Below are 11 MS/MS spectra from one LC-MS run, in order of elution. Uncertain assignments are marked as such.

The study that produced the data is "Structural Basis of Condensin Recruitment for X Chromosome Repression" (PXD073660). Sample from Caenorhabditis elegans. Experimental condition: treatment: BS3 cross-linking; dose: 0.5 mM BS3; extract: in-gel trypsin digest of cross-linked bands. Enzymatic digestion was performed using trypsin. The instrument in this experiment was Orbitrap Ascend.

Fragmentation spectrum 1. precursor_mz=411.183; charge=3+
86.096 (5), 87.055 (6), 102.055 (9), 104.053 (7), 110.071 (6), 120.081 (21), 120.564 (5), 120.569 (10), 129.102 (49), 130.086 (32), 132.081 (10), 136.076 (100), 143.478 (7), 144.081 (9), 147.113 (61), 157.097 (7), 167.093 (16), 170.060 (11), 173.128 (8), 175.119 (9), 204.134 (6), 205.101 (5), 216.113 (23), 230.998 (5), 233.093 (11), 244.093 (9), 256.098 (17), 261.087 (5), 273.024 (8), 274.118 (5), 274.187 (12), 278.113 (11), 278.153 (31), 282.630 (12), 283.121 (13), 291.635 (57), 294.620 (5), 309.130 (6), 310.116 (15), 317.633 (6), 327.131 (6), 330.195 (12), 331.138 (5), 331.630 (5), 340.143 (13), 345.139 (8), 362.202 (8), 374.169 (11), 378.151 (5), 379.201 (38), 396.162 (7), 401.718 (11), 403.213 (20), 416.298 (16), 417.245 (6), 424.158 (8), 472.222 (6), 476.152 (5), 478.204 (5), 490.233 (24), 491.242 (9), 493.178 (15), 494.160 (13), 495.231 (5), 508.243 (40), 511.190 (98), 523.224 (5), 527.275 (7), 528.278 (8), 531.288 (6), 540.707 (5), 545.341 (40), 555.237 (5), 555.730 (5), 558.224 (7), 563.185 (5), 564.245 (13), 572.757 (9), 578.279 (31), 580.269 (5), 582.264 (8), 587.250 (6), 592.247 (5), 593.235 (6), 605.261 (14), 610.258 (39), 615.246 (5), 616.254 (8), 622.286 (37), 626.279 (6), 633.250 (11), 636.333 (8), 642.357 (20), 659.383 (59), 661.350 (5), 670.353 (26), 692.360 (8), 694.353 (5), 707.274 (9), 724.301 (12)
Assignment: SNH[+57.0215]DVNETMK (0.45); or [+57.0215]-SNHDVNETMK (0.30); or other (0.25)
Positional isomers that this scan does not fully resolve.
Marked peaks for the leading candidate:
87.055,imm(N)
102.055,imm(E)
104.053,imm(M)
110.071,imm(H)
129.102,y1-H2O
130.086,y1-NH3
147.113,y1
256.098,b4++
278.153,y2
327.131,internal NET-H2O
345.139,internal NET
378.151,b3-H2O
379.201,y3
396.162,b3
424.158,internal NH[+57.0215]D
490.233,y4-H2O
493.178,b4-H2O
494.160,b4-NH3
508.243,y4
511.190,b4
523.224,internal NH[+57.0215]DV
564.245,y9-NH3++
572.757,y9++
582.264,a5
592.247,b5-H2O
593.235,b5-NH3
605.261,y5-NH3
610.258,b5
622.286,y5
707.274,b6-NH3
724.301,b6

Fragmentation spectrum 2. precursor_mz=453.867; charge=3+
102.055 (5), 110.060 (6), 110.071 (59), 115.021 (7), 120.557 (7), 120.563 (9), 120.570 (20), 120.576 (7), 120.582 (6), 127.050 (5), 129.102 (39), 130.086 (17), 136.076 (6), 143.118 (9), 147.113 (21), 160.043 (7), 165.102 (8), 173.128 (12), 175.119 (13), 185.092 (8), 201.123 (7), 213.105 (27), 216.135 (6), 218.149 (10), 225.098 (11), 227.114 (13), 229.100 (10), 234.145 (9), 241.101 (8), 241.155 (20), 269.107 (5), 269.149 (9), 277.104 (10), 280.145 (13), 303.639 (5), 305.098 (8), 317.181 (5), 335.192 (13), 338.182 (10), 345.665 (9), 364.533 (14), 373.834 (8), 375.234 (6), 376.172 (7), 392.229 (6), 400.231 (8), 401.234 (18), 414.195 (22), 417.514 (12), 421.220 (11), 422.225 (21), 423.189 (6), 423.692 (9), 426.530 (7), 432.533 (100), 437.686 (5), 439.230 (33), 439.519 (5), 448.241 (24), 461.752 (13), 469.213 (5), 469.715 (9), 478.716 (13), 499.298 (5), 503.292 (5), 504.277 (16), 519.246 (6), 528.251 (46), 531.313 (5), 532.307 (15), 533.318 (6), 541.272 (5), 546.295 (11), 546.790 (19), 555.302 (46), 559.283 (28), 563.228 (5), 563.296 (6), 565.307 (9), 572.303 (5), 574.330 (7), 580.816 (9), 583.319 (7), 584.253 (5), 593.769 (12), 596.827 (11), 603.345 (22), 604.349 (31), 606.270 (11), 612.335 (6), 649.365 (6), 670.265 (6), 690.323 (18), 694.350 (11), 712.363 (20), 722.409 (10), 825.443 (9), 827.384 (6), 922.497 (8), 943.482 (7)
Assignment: [+26.0157]-M[+15.9949]MVEHMHSTSK (0.80); or [+26.0157]-MM[+15.9949]VEHMHSTSK (0.05)
Positional isomers that this scan does not fully resolve.
Marked peaks for the leading candidate:
102.055,imm(E)
110.071,imm(H)
129.102,y1-H2O
130.086,y1-NH3
147.113,y1
216.135,y2-H2O
234.145,y2
241.101,b2-CH4SO
277.104,a2
280.145,y5++
305.098,b2
317.181,y3-H2O
335.192,y3
345.665,y6++
376.172,a3
414.195,y7++
422.225,y4
432.533,parent-CH4SO+++
469.213,b4-CH4SO
469.715,y8-H2O++
478.716,y8++
519.246,y9-H2O++
528.251,y9++
541.272,y5-H2O
559.283,y5
593.769,y10++
606.270,b5-CH4SO
670.265,b5
690.323,y6
827.384,y7

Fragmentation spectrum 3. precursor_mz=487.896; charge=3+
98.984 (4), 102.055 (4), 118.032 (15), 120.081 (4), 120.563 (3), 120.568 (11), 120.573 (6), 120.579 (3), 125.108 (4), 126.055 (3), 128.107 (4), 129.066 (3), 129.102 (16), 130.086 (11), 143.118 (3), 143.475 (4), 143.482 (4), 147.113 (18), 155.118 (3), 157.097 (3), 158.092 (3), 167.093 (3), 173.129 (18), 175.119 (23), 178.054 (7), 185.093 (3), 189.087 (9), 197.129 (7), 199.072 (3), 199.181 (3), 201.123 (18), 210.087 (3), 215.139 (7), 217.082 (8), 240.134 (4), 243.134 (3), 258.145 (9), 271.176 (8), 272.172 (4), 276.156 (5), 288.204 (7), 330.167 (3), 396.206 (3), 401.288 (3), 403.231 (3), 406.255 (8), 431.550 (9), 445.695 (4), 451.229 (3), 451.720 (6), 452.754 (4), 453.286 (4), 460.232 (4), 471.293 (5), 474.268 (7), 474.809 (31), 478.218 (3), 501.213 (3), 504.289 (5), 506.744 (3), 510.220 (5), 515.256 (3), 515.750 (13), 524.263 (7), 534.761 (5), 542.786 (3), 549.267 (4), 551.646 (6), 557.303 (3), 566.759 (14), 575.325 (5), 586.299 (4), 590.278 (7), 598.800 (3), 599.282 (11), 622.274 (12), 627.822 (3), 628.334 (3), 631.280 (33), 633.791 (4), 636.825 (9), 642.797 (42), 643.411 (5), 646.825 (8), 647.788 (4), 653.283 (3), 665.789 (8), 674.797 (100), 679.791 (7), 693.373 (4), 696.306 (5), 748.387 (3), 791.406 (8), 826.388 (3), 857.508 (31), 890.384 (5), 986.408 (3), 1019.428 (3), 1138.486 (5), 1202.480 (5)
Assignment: LSELEH[+57.0215]M[+15.9949]C[+57.0215]LEK (0.75); or other (0.25)
Marked peaks:
102.055,imm(E)
129.102,y1-H2O
130.086,y1-NH3
147.113,y1
173.129,a2
201.123,b2
258.145,y2-H2O
276.156,y2
330.167,b3
445.695,y6++
478.218,y7-CH4SO++
501.213,y7-H2O++
510.220,y7++
534.761,y8-CH4SO++
549.267,y4
566.759,y8++
599.282,y9-CH4SO++
622.274,y9-H2O++
631.280,y9++
642.797,y10-CH4SO++
665.789,y10-H2O++
674.797,y10++
696.306,y5
826.388,y6-CH4SO
890.384,y6
1019.428,y7

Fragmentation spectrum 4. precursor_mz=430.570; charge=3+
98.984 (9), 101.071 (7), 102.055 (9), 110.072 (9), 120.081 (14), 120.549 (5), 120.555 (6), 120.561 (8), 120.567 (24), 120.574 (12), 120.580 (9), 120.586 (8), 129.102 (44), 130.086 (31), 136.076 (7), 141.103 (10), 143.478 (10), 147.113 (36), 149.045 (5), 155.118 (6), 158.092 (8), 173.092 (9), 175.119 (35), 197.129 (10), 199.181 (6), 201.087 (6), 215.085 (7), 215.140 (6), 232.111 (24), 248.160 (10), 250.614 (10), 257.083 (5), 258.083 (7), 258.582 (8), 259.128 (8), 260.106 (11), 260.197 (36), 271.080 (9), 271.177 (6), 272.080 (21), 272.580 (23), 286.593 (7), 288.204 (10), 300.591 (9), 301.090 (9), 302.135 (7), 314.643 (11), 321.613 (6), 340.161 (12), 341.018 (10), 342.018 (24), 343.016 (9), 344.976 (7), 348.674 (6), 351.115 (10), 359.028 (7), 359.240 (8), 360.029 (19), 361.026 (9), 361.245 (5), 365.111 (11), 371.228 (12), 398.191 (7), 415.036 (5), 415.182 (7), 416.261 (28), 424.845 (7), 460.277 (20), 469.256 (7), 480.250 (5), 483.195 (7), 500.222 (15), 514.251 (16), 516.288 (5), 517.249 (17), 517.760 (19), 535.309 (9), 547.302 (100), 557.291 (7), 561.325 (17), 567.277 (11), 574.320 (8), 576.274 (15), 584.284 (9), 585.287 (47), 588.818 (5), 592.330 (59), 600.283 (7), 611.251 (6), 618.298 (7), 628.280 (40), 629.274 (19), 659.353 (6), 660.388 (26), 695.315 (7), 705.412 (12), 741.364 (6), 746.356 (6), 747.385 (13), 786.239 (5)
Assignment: [+42.0106]-KEDVAIGSSITK (0.60); or K[+42.0106]EDVAIGSSITK (0.10); or other (0.30)
Positional isomers that this scan does not fully resolve.
Marked peaks for the leading candidate:
102.055,imm(E)
129.102,y1-H2O
130.086,y1-NH3
147.113,y1
248.160,y2
361.245,y3
415.182,b3
514.251,b4
535.309,y5
557.291,a5
567.277,b5-H2O
574.320,y6-H2O
585.287,b5
592.330,y6
705.412,y7

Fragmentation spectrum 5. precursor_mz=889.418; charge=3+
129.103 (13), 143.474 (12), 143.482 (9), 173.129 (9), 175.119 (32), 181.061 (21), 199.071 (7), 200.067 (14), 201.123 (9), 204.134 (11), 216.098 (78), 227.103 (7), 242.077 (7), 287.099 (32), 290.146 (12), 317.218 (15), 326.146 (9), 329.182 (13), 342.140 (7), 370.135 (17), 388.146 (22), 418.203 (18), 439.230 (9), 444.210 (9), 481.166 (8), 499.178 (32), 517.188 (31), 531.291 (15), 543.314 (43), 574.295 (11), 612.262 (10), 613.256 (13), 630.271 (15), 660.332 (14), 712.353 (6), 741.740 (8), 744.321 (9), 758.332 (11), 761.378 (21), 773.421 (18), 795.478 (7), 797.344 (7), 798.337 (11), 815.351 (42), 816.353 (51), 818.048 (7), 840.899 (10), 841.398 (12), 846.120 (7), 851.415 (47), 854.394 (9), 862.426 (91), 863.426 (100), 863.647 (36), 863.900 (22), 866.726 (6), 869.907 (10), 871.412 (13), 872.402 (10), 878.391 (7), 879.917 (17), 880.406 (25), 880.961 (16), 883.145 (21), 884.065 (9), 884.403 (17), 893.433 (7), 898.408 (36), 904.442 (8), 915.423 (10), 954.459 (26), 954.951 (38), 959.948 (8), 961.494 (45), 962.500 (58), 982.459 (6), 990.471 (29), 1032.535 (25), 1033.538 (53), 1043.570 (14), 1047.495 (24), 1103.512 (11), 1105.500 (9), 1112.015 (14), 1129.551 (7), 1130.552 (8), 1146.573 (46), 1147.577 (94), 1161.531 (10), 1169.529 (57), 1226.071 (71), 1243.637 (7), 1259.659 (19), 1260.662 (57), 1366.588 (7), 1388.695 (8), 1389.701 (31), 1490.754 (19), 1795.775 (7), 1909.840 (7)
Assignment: SQLDENAIDEQ[+0.9840]ESYRNMVPEIGK (0.50); or SQLDENAIDEQESYRN[+0.9840]MVPEIGK (0.40)
Positional isomers that this scan does not fully resolve.
Marked peaks for the leading candidate:
129.103,y1-H2O
199.071,b2-NH3
204.134,y2
216.098,b2
317.218,y3
329.182,b3
444.210,b4
543.314,y5
758.332,b7
773.421,y7
840.899,y14++
841.398,y14++ M+1
854.394,b8-NH3
871.412,b8
898.408,y15++
954.951,y16++
990.471,y17++
1043.570,y9
1047.495,y18++
1103.512,y19-NH3++
1112.015,y19++
1169.529,y20++
1226.071,y21++

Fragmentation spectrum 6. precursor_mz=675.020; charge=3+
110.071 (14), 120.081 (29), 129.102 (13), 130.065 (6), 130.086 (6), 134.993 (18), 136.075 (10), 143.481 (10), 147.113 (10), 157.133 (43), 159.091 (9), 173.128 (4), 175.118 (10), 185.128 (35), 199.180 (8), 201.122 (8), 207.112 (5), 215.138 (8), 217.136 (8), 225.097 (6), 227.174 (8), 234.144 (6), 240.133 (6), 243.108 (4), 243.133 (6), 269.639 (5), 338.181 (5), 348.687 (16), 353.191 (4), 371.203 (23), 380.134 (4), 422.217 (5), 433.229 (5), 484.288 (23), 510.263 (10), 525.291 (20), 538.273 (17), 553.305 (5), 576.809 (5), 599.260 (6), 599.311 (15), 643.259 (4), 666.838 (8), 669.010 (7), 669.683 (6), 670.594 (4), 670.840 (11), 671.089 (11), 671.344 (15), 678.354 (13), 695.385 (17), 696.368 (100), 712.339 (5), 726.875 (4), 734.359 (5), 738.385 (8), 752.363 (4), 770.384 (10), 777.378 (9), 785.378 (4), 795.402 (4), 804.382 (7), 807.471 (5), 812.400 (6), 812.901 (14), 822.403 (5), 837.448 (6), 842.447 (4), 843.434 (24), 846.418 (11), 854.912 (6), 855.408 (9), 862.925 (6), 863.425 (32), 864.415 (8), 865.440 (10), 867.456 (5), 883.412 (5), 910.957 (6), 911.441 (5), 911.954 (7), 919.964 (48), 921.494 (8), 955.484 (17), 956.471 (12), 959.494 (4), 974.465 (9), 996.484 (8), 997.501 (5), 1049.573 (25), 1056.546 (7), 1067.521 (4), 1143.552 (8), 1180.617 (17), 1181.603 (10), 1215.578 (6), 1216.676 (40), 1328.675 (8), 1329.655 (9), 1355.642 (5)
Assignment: LALTASHINQMFPN[+0.9840]IHSK (0.99)
Formula: C90H143N25O26S
Calculated monoisotopic mass: 2022.0357 Da
Intensity explained: 59%
Bond coverage: 15 of 17
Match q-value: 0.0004
Marked peaks:
110.071,imm(H)
120.081,imm(F)
129.102,y1-H2O
130.086,y1-NH3
147.113,y1
157.133,a2
185.128,b2
215.138,internal LT
225.097,internal SH
234.144,y2
243.108,internal NQ
338.181,internal SHI
348.687,y6++
353.191,y3-H2O
371.203,y3
422.217,y7++
484.288,y4
525.291,b10++
599.311,y5
669.010,parent-H2O+++
678.354,y6-H2O
696.368,y6
770.384,b14++
777.378,y13++
804.382,y14-NH3++
807.471,b8
812.901,y14++
843.434,y7
854.912,y15-NH3++
855.408,y15-NH3++ M+1
863.425,y15++
910.957,y16-H2O++
911.441,y16-NH3++
919.964,y16++
955.484,y17++
956.471,y8-H2O
974.465,y8
1049.573,b10
1180.617,b11
1329.655,y11

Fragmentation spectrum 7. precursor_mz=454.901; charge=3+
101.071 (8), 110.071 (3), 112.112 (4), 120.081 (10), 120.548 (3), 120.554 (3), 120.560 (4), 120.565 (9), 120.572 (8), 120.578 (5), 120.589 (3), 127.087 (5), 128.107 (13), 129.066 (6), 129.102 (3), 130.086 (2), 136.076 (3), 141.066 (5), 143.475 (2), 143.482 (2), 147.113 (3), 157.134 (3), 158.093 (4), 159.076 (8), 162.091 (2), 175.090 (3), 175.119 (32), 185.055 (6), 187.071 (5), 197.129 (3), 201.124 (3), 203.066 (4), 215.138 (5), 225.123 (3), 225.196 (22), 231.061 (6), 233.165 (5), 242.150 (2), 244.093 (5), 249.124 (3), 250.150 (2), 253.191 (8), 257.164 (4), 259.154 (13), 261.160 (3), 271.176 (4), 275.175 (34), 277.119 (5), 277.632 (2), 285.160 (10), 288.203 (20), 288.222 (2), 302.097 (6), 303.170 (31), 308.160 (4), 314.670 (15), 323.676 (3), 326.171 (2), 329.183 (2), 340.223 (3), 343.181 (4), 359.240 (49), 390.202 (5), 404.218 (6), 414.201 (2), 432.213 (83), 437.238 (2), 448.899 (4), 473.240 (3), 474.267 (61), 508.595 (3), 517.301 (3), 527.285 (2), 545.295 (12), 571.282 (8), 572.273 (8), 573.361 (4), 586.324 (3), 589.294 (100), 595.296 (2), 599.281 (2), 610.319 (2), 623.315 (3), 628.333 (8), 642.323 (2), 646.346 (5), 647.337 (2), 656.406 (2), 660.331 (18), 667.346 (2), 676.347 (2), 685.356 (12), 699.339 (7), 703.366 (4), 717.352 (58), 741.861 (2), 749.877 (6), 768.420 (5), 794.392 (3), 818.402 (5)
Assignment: [+42.0106]-LFEITGADDAIR (0.85); or other (0.15)
Formula: C60H95N15O21
Calculated monoisotopic mass: 1361.6827 Da
Intensity explained: 75%
Bond coverage: 10 of 11
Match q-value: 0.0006
Marked peaks:
101.071,internal GA-CO
120.081,imm(F)
128.107,a1
129.066,internal GA
141.066,internal TG-H2O
158.093,y1-NH3
159.076,internal TG
175.119,y1
187.071,internal AD
197.129,internal IT-H2O
203.066,internal DD-CO
215.138,internal IT
231.061,internal DD
244.093,internal GAD
249.124,internal FE-CO
271.176,y2-NH3
275.175,a2
277.119,internal FE
285.160,b2-H2O
288.203,y2
302.097,internal ADD
303.170,b2
359.240,y3
390.202,internal FEI
404.218,a3
414.201,b3-H2O
432.213,b3
448.899,parent-H2O+++
474.267,y4
517.301,a4
527.285,b4-H2O
545.295,b4
571.282,y5-H2O
572.273,y5-NH3
589.294,y5
595.296,y11-H2O++
628.333,b5-H2O
642.323,y6-H2O
646.346,b5
660.331,y6
685.356,b6-H2O
699.339,y7-H2O
703.366,b6
717.352,y7
818.402,y8

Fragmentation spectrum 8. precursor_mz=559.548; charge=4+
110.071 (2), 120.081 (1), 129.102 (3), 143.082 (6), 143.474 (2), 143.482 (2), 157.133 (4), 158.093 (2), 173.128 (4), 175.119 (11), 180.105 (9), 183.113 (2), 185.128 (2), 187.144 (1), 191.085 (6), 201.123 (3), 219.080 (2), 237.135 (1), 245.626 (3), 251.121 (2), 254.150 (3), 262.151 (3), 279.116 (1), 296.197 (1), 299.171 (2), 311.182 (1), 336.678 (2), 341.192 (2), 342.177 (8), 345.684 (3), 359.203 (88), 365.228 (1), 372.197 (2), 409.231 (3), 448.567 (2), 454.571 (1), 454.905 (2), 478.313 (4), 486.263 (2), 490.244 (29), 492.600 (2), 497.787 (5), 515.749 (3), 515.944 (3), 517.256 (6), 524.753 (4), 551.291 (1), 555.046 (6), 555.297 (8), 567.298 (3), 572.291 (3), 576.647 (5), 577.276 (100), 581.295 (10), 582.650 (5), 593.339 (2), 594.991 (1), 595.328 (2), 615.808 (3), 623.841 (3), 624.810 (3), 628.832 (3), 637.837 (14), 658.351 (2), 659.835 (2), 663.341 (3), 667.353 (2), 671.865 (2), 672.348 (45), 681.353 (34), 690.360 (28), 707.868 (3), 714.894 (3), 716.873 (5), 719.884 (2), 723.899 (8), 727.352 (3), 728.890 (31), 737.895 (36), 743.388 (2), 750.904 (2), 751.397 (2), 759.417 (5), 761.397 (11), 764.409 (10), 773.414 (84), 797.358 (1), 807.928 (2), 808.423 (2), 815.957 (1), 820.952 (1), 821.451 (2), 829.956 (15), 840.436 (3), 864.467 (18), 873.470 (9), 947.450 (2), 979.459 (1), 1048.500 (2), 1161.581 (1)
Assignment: KVHIN[+0.9840]GC[+57.0215]HTLLSLALSMPSR (0.98)
Formula: C96H163N29O28S2
Calculated monoisotopic mass: 2234.1664 Da
Intensity explained: 85%
Bond coverage: 15 of 19
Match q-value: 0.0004
Marked peaks:
110.071,imm(H)
157.133,internal LA-CO
158.093,y1-NH3
173.128,internal LS-CO
175.119,y1
180.105,y3++
183.113,internal LS-H2O
185.128,internal LA
191.085,internal SM-CO
201.123,internal LS
219.080,internal SM
237.135,internal VH
245.626,y4++
262.151,y2
336.678,y6-H2O++
341.192,y3-H2O
342.177,y3-NH3
345.684,y6++
359.203,y3
365.228,b3
372.197,y7-H2O++
454.571,b12+++
454.905,b12+++ M+1
478.313,b4
490.244,y4
515.749,b9-H2O++
515.944,b14+++
524.753,b9++
555.046,parent-H2O++++
555.297,parent-NH3++++
572.291,b10-H2O++
577.276,y5
581.295,b10++
582.650,b16+++
593.339,b5
628.832,b11-H2O++
637.837,b11++
672.348,y6-H2O
681.353,b12++
690.360,y6
728.890,b13-H2O++
737.895,b13++
743.388,y7-H2O
761.397,y7
764.409,b14-H2O++
773.414,b14++
820.952,b15-H2O++
821.451,b15-H2O++ M+1
829.956,b15++
864.467,b16-H2O++
873.470,b16++
947.450,b8
1048.500,b9
1161.581,b10

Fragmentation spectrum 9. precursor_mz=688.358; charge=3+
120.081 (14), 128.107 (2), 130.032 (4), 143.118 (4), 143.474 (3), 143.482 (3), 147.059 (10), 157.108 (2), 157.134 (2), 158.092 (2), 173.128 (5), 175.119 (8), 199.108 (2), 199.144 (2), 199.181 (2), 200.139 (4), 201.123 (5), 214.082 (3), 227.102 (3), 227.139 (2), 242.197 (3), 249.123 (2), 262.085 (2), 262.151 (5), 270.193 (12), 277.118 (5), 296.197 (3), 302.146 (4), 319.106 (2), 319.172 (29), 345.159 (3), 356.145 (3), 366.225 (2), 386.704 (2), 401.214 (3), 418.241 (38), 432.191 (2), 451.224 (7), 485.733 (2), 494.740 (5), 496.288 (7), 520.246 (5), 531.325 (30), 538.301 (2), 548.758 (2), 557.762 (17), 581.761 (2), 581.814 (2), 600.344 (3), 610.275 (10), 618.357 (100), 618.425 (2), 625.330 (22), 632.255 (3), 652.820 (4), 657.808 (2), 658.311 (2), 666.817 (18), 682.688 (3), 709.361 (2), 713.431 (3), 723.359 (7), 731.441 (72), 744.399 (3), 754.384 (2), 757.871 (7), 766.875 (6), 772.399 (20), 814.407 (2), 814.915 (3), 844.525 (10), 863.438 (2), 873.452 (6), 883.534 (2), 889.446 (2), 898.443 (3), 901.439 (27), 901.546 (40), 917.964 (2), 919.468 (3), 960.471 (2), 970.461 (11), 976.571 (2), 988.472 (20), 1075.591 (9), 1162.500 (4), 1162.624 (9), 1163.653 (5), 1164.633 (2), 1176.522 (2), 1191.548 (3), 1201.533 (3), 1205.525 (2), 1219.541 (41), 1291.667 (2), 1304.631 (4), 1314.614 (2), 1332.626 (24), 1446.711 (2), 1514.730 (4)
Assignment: RIPEEFESC[+71.0371]GLLSIVGSR (0.90)
Formula: C89H147N25O29S
Calculated monoisotopic mass: 2062.0517 Da
Intensity explained: 87%
Bond coverage: 15 of 17
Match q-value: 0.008
Marked peaks:
120.081,imm(F)
157.108,y1-H2O
158.092,y1-NH3
173.128,internal LS-CO
175.119,y1
199.108,internal PE-CO
201.123,internal LS
227.102,internal PE
242.197,a2
249.123,internal EF-CO
262.085,internal SC[+71.0371]
262.151,y2
270.193,b2
277.118,internal EF
302.146,y3-NH3
319.106,internal SC[+71.0371]G
319.172,y3
345.159,internal C[+71.0371]GL
356.145,internal PEE
366.225,y7++
386.704,b6++
401.214,y4-NH3
418.241,y4
432.191,internal SC[+71.0371]GL
451.224,b7++
485.733,b8-H2O++
494.740,b8++
496.288,b4
531.325,y5
538.301,y10++
581.761,b9++
581.814,y11++
600.344,y6-H2O
610.275,b10++
618.357,y6
625.330,b5
632.255,internal PEEFE
657.808,b11-H2O++
658.311,b11-H2O++ M+1
666.817,b11++
682.688,parent-NH3+++
713.431,y7-H2O
723.359,b12++
731.441,y7
744.399,a6
754.384,b6-H2O
757.871,b13-H2O++
766.875,b13++
772.399,b6
814.407,b14-H2O++
814.915,b14-H2O++ M+1
844.525,y8
873.452,a7
883.534,y9-H2O
901.439,b7
901.546,y9
970.461,b8-H2O
988.472,b8
1075.591,y10
1162.624,y11
1191.548,a10
1201.533,b10-H2O
1219.541,b10
1291.667,y12
1304.631,a11
1314.614,b11-H2O
1332.626,b11
1514.730,b13-H2O

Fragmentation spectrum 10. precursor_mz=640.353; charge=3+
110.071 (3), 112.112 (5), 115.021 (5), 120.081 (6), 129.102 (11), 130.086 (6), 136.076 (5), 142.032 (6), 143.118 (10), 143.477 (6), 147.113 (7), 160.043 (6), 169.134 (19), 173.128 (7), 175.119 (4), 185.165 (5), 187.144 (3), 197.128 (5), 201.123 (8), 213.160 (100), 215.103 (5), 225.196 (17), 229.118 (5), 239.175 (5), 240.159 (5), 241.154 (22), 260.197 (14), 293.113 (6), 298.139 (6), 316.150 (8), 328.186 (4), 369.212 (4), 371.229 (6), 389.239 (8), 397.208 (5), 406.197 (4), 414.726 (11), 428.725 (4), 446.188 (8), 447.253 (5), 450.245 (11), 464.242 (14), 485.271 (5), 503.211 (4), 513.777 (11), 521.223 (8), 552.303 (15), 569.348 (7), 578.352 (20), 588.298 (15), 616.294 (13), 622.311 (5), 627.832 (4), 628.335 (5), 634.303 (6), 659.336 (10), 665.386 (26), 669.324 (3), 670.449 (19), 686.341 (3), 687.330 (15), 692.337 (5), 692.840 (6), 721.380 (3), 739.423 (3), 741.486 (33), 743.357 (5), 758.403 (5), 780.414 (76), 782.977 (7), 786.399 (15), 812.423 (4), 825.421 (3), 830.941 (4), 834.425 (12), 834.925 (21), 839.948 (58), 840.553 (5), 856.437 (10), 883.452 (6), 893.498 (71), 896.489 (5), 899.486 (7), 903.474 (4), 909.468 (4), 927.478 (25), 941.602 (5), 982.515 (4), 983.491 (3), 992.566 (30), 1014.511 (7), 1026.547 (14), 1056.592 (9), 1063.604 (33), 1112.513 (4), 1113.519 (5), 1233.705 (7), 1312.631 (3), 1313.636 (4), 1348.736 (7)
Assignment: [+26.0157]-TISDKDGIAVIDLYELK (0.35); or other (0.65)
Marked peaks:
129.102,y1-H2O
130.086,y1-NH3
136.076,imm(Y)
147.113,y1
173.128,internal IS-CO
201.123,internal IS
213.160,a2
229.118,internal ID
241.154,b2
260.197,y2
293.113,internal YE
298.139,internal ISD-H2O
316.150,internal ISD
328.186,b3
371.229,y3-H2O
389.239,y3
406.197,internal LYE
428.725,b8++
446.188,internal SDKD
447.253,y7++
464.242,b9++
513.777,b10++
521.223,internal DLYE
552.303,y4
627.832,b12++
628.335,b12++ M+1
665.386,y5
686.341,b6
743.357,b7
780.414,y6
830.941,y15-H2O++
839.948,y15++
856.437,b8
893.498,y7
896.489,y16++
899.486,a9
909.468,b9-H2O
927.478,b9
992.566,y8
1026.547,b10
1063.604,y9
1233.705,y11
1348.736,y12

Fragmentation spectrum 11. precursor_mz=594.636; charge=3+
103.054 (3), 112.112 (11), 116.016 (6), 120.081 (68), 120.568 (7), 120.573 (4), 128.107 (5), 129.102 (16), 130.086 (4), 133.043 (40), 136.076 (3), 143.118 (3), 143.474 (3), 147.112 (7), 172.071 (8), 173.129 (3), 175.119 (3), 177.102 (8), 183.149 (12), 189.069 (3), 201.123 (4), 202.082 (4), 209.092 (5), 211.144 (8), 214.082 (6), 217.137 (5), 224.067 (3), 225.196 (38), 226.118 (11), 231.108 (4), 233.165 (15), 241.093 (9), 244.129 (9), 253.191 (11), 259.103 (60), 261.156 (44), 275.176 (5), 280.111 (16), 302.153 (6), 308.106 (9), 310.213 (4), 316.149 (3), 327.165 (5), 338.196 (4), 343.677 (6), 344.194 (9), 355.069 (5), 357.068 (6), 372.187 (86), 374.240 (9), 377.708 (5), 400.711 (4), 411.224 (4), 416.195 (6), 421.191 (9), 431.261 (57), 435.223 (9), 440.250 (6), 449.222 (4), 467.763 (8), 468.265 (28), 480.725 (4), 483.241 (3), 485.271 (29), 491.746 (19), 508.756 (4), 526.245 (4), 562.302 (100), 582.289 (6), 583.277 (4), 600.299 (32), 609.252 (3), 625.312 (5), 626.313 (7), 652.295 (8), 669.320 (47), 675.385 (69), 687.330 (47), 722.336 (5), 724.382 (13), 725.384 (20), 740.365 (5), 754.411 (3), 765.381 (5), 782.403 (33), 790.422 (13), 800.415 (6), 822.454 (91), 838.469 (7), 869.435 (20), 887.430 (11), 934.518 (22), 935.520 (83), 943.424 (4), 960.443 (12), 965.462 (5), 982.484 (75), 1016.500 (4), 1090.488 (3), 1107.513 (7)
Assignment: [+57.0215]-SNILDSIC[+57.0215]FIMGINK (0.70); or other (0.30)
Marked peaks:
120.081,imm(F)
129.102,y1-H2O
130.086,y1-NH3
133.043,imm(C(cam))
147.112,y1
173.129,internal SI-CO
189.069,internal MG
201.123,internal SI
231.108,a2
241.093,b2-H2O
244.129,y2-NH3
259.103,b2
261.156,y2
280.111,internal C[+57.0215]F-CO
302.153,internal IMG
308.106,internal C[+57.0215]F
316.149,internal LDS
338.196,y6++
344.194,a3
372.187,b3
374.240,y3
416.195,internal MGIN
421.191,internal IC[+57.0215]F
431.261,y4
449.222,internal FIMG
485.271,b4
491.746,y8++
562.302,y5
582.289,b5-H2O
583.277,b5-NH3
600.299,b5
669.320,b6-H2O
675.385,y6
687.330,b6
782.403,b7-H2O
800.415,b7
822.454,y7
943.424,b8-NH3
960.443,b8
965.462,y8-NH3
982.484,y8
1090.488,b9-NH3
1107.513,b9